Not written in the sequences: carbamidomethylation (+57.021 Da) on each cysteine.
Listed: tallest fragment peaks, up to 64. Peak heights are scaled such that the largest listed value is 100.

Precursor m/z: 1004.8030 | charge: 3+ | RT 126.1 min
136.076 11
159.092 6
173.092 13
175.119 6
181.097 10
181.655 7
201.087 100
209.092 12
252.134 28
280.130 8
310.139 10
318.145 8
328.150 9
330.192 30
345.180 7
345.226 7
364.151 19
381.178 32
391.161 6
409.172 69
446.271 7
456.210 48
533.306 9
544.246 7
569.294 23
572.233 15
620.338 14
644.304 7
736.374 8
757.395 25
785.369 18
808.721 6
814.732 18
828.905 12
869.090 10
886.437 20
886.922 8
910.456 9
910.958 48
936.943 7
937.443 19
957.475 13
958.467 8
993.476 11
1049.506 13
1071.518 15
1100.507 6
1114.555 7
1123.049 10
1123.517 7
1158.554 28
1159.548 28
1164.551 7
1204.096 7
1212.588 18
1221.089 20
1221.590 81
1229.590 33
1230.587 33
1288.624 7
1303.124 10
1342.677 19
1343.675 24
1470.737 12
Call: [Gln->pyro-Glu]-QPAEYPTEQITDWQLASNAEHSSTGLR
Conf.: 0.99
PTMs: cyclisation to pyroglutamate on the N-terminus
Elemental formula: C130H194N36O47
Calculated mass: 3011.3897 Da
Matched intensity: 58%
Bonds covered: 20 of 26
Neutral mass: 3011.387 Da
Peak annotations: {"409.172": "b4", "456.210": "PTEQ internal", "1230.587": "y12 isotope", "1229.590": "y12", "381.178": "a4", "252.134": "a3", "1159.548": "y11 isotope", "1158.554": "y11", "757.395": "y7", "1343.675": "y13 isotope", "569.294": "PTEQI internal", "1221.089": "y22 2+", "886.437": "y8", "364.151": "AEY internal", "1342.677": "y13", "1212.588": "y22-NH3 2+", "1071.518": "y10", "572.233": "b5", "620.338": "y6", "957.475": "y9", "828.905": "y15 2+", "209.092": "b2", "1470.737": "y14", "993.476": "y18 2+", "136.076": "Y immonium", "310.139": "PTE-H2O internal", "181.097": "a2", "533.306": "y5", "328.150": "PTE internal", "280.130": "b3", "936.943": "y17 2+", "345.226": "y3", "446.271": "y4", "175.119": "y1", "159.092": "W immonium", "391.161": "b4-H2O"}

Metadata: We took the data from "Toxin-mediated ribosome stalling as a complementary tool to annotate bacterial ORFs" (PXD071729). Source organism: Mycobacterium tuberculosis H37Rv. Proteins were cut into peptides with trypsin. Note that the instrument was Orbitrap Eclipse.